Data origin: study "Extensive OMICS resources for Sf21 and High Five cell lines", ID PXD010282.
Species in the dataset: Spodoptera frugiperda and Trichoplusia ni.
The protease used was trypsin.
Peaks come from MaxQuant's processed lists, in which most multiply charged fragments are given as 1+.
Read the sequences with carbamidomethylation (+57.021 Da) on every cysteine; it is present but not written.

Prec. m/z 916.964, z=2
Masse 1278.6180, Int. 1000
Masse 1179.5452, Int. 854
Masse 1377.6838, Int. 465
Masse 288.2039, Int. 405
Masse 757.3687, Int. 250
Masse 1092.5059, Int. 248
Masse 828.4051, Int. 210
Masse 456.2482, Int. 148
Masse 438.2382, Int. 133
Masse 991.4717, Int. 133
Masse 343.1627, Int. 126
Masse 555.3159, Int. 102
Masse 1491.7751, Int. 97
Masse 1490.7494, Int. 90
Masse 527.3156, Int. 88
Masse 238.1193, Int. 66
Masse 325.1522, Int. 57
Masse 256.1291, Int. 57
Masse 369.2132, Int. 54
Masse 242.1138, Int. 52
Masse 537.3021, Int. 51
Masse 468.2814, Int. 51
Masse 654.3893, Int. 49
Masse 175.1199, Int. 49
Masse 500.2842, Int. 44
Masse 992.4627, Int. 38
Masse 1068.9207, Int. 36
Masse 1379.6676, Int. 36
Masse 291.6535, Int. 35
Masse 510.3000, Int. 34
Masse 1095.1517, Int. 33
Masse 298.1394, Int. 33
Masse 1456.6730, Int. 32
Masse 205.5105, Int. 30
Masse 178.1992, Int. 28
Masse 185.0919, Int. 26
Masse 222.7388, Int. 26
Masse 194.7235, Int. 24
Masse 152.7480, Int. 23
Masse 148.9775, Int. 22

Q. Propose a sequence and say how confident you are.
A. SPGTLVVSTYAPCPDIR
ID confidence: high
Not ruled out: -

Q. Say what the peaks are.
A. 175.12 y1+, 185.09 b2+, 238.12 int(PGT-H2O), 242.11 b3+, 256.13 int(PGT), 288.20 y2+, 325.15 b4-H2O+, 343.16 b4+, 369.21 int(PGTL), 438.24 b5-H2O+, 456.25 b5+, 468.28 int(PGTLV), 500.28 y4+, 537.30 b6-H2O+, 555.32 b6+, 654.39 b7+, 757.37 y6+, 828.41 y7+, 991.47 y8+, 1092.51 y9+, 1179.55 y10+, 1278.62 y11+, 1377.68 y12+